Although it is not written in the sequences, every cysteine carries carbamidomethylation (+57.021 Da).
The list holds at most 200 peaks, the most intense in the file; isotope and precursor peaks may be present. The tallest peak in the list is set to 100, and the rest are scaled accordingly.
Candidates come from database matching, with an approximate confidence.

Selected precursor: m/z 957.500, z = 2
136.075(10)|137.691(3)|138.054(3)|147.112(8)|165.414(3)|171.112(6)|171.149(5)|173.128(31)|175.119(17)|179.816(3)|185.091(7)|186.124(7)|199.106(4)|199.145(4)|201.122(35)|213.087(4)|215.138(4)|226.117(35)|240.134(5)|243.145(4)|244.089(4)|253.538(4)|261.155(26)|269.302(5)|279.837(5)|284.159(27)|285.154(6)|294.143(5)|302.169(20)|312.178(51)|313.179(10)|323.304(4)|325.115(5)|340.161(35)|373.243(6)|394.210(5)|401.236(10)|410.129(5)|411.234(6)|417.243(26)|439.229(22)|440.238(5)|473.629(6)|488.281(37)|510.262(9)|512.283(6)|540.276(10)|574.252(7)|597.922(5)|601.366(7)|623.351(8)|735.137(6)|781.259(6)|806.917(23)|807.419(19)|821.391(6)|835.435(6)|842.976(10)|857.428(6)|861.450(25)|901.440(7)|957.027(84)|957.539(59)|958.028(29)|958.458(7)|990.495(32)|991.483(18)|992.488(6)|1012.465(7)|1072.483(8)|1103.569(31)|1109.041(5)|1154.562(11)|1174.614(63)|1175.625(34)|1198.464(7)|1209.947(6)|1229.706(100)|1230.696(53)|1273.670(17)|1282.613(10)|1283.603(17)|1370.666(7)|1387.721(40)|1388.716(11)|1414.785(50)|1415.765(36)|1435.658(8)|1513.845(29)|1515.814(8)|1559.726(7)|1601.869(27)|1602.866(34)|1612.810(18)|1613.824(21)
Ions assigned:
ion	m/z
y1	147.11
a2	173.13
b2	201.12
y2-H2O	243.15
y2	261.16
b3-H2O	284.16
internal NVA	285.15
b3	302.17
internal PQN	340.16
y4	417.24
internal PQNV	439.23
y5	488.28
b5-NH3	510.26
y6	601.37
internal PQNVAL	623.35
y15²⁺	806.92
y15²⁺ 13C	807.42
y8	861.45
y9	990.50
y10	1103.57
y11	1174.61
y11 13C	1175.63
y12	1273.67
y13	1387.72
y13 13C	1388.72
y15	1612.81
y15 13C	1613.82
Best match: TVTPQNVALEMEIAGVNK, probability 99%
PTMs: none; Formula: C82H140N22O28S; Calculated mass: 1912.9928 Da; Bonds covered: 13 of 17; Measured neutral mass: 1912.985 Da

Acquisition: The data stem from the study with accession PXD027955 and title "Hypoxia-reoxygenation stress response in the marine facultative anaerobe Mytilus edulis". The sample was taken from Mytilus edulis. The sample: material: digestive gland mitochondria; extract: phosphoprotein enrichment; treatment: hypoxia-reoxygenation (10 min anoxia, 15 min reoxygenation). The protease here was trypsin. What were the spectra measured on? Q Exactive.